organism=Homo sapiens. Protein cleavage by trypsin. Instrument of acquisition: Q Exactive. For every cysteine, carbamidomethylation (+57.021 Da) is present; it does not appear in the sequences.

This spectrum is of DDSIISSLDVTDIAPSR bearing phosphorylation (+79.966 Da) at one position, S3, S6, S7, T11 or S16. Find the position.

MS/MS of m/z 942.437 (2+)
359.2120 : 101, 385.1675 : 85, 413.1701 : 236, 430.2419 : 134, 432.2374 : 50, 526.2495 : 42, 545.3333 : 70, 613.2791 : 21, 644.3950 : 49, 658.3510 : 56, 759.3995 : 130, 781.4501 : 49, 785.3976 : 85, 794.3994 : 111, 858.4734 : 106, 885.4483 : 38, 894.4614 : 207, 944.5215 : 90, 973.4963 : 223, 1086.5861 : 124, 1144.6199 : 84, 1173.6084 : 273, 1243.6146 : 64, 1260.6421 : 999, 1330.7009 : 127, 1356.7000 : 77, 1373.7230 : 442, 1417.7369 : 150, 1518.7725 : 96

The modification resides on S3; written in full, DDS[Phospho]IISSLDVTDIAPSR. Looking at y12 at 1260.6421 and y13 at 1373.7230, the match is with S3, not with S6. When tested against y11 at 1173.6084, y12 at 1260.6421 and y13 at 1373.7230, the placement at S3 holds and the placement at S7 does not. Looking at y11 at 1173.6084, y12 at 1260.6421 and y13 at 1373.7230, the match is with S3, not with T11.

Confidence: 0.99
Fragment matches:
1260.6421  y12
1373.7230  y13
1173.6084  y11
413.1701  b4-H3PO4
973.4963  y9
430.2419  y4
759.3995  y7
1086.5861  y10
858.4734  y8
1356.7000  y13-NH3
1243.6146  y12-NH3
658.3510  y6
526.2495  b5-H3PO4
613.2791  b6-H3PO4